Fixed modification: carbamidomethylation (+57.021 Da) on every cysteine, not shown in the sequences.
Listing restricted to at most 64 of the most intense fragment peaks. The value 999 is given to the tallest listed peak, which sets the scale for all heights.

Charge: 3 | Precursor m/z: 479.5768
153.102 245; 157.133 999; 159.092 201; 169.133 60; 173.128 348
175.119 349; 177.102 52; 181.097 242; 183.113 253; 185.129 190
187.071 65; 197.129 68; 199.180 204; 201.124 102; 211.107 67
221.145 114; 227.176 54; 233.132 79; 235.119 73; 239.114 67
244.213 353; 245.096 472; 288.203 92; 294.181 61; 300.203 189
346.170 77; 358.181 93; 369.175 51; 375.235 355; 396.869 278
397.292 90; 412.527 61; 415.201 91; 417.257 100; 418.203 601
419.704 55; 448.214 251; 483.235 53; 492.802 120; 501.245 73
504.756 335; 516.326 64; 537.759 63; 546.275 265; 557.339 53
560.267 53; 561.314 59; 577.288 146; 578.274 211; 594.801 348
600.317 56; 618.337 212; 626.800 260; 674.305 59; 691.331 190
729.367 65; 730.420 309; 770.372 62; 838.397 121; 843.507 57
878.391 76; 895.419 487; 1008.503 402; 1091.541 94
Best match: ALPM(+15.99)LGFNCNKR [99%]
Mods: oxidation on M4
Molecular formula: C61H101N19O17S2
Theoretical neutral mass: 1435.7064 Da
Precursor mass error: +1.5 ppm
Matched intensity: 51%
Backbone bonds with an ion: 9 of 11
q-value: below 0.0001
Residues the ladder does not order: A1-L2, N10-K11
Identified fragments:
a(2)	157.133
y(10)^3	418.203
y(7)	895.419
y(8)	1008.503
y(1)	175.119
y(10)-CH4SO^2	594.801
y(8)^2	504.756
y(9)-CH4SO^2	546.275
y(10)^2	626.800
y(7)^2	448.214
y(9)^2	578.274
b(2)	185.129
y(5)	691.331
y(4)	577.288
y(6)	838.397
y(3)	417.257
y(9)-CH4SO	1091.541
int(LPM(+15.99))	358.181
int(PM(+15.99)LG)	415.201
y(5)^2	346.170
y(7)-NH3	878.391
y(5)-NH3	674.305
y(6)^2	419.704

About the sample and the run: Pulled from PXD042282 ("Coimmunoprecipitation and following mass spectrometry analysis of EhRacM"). The analysed material came from Entamoeba histolytica HM-1:IMSS. Sample conditions: strain: HM-1:IMSS; material: trophozoites; genotype: HA-EhRacM overexpression; treatment: DSP crosslinking; medium: BIS medium; extract: anti-HA co-immunoprecipitation eluate. Proteins were proteolysed with trypsin. The peptides were measured on Orbitrap Fusion Lumos.